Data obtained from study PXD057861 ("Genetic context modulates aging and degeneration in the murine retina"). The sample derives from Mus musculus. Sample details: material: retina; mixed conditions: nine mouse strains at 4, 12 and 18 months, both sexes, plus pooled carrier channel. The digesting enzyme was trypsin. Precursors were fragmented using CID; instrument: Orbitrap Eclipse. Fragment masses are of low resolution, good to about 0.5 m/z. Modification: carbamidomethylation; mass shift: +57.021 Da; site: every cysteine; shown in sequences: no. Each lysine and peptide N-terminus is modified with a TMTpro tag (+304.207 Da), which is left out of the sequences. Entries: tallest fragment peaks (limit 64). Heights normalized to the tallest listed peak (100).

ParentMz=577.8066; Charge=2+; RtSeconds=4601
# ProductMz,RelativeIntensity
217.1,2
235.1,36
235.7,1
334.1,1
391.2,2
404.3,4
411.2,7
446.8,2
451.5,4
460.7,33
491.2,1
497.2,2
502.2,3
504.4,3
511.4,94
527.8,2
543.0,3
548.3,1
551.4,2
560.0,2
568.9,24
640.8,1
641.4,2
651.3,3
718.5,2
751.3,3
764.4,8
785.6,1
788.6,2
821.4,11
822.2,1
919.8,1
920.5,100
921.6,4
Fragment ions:
mz,ion
235.1,y2 +TD
334.1,y3 +V
504.4,y5 +LG
751.3,y7 +SC
404.3,b1 +V
651.3,b3 +SC
764.4,b4 +L
821.4,b5 +G
920.5,b6 +V
568.9,parent-H2O 2+
822.2,b5 M+1
921.6,b6 M+1
Putative peptide: VSCLGVTD
How sure: 99%
Modified residues: only the fixed ones
Molecular formula: C42[13C]7H84N10[15N]2O17S
Precursor mass error: +1.1 ppm
Backbone bonds with an ion: 5 of 7
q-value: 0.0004
Measured neutral mass: 1153.599 Da